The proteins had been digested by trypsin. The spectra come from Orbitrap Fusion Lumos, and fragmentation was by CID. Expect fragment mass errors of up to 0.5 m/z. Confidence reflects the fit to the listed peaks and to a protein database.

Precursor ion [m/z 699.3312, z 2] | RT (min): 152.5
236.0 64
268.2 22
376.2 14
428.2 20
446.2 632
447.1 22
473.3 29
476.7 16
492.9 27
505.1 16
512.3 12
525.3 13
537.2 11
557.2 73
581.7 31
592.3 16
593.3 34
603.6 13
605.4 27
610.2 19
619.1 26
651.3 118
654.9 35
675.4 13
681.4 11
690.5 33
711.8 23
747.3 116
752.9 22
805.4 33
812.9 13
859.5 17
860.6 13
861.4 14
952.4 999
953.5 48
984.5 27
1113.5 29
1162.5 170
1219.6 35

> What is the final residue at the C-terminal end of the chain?
Cysteine, C.

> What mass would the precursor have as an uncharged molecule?
With 1.00728 as the proton mass, (m/z − 1.00728) × 2 = 1396.648 Da.

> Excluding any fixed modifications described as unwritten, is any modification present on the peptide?
Yes, the peptide bears a TMT 6/10/11-plex tag on the N-terminus, carbamidomethylation on C2 and carbamidomethylation on C10.

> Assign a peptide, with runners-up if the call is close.
[TMT6plex]-FC[Carbamidomethyl]NPGFPIGC[Carbamidomethyl] 99%

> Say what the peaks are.
y2 236.0; y4-H2O 428.2; y4 446.2; y4 M+1 447.1; y5 593.3; b3 651.3; p-H2O++ 690.5; y7 747.3; b5 805.4; b6 952.4; b6 M+1 953.5; b8 1162.5; b9 1219.6